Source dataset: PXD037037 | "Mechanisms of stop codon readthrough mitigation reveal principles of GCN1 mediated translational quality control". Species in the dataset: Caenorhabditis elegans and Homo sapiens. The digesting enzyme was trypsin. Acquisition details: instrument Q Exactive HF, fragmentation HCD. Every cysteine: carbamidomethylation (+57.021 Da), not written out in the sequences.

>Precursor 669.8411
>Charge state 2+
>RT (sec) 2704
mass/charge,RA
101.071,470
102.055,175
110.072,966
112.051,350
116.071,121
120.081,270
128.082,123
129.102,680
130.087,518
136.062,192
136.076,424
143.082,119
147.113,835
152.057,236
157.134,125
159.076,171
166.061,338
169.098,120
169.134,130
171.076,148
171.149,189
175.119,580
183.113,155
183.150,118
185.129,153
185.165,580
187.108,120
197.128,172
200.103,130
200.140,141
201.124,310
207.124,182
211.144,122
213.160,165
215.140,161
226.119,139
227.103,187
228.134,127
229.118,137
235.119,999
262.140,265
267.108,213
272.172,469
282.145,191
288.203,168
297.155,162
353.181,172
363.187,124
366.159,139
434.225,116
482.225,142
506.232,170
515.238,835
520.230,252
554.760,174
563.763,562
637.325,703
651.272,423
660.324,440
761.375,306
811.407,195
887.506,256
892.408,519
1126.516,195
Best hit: IVPHMTPEATDK
Est. probability: 0.99
Mods: none | Formula: C58H95N15O19S | Calculated monoisotopic mass: 1337.6649 Da | Error: +2.0 ppm | From protein: Peptidase M20 dimerisation domain-containing protein (CELE_Y71H2AM.11, Q9BL46) | Protein's organism: Caenorhabditis elegans | Residues the ladder does not order: I1-V2, P7-E8
Fragment assignments: imm. H = 110.072, y1 = 147.113, y9^2 = 515.238, y1-18 = 129.102, a2 = 185.165, y10^2 = 563.763, y8 = 892.408, y1-17 = 130.087, y6 = 660.324, y7 = 761.375, y2 = 262.140, y10 = 1126.516, imm. E = 102.055, y10-18^2 = 554.760, y9-18^2 = 506.232, b2 = 213.160, int(PHM) = 366.159, y3 = 363.187, y4 = 434.225